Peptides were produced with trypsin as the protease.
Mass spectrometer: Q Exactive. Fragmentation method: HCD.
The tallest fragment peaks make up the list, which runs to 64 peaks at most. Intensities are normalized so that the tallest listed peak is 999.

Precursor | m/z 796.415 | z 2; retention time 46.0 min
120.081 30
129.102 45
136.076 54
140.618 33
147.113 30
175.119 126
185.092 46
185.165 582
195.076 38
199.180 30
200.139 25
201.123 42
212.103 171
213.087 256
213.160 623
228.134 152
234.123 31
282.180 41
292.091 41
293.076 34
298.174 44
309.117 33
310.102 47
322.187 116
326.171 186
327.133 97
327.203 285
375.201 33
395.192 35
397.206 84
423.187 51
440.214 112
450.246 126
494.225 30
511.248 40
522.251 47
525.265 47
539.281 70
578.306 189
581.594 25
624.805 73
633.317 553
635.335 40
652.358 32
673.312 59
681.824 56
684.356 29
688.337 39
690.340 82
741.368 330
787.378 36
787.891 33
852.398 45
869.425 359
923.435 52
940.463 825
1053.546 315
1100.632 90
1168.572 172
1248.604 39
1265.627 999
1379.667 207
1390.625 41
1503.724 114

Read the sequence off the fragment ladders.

Precursor: m/z 796.415; charge: 2+; neutral mass: 1590.815 Da.

y ladder, read from the C-terminal end, beginning with water plus a proton (19.018):
y1 175.119: +156.101 = R
y2 322.187: +147.068 = F
y3 450.246: +128.059 = Q
y4 578.306: +128.060 = Q
y5 741.368: +163.062 = Y
y6 869.425: +128.057 = Q
y7 940.463: +71.038 = A
y8 1053.546: +113.083 = L/I
y9 1168.572: +115.026 = D
y10 1265.627: +97.055 = P
y11 1379.667: +114.040 = N
Delta mass, final y ion to intact peptide (MH+): 212.16 = a gap, perhaps L/I + V

The b series goes from the N-terminus, and its starting value is a proton (1.007):
b2 213.160: +212.153 = a gap, perhaps L/I + V
b3 327.203: +114.043 = N
b5 539.281: +212.078 = a gap, perhaps D + P

What the steps support is {212.153}NPDLAQYQQFR; they leave the rest open. L stands for leucine or isoleucine, which have the same mass.

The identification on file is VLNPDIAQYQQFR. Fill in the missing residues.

212.153 = VL (calculated 212.152)
Whole peptide: calculated 1590.815 Da, measured 1590.815.

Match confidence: 99%
Assignments: immonium F (120.081), immonium Y (136.076), y1 (175.119), int. PD-CO (185.092), a2 (185.165), int. LN-CO (200.139), int. NP (212.103), int. PD (213.087), b2 (213.160), int. LN (228.134), y2 (322.187), int. PDI (326.171), b3 (327.203), int. PDIA (397.206), int. LNPD (440.214), y3 (450.246), b5-NH3 (522.251), int. PDIAQ (525.265), b5 (539.281), y4 (578.306), y10-NH3 2+ (624.805), y10 2+ (633.317), b6-NH3 (635.335), y11-NH3 2+ (681.824), y11 2+ (690.340), y5 (741.368), y6-NH3 (852.398), y6 (869.425), y7-NH3 (923.435), y7 (940.463), y8 (1053.546), y9 (1168.572), y10-NH3 (1248.604), y10 (1265.627), y11 (1379.667)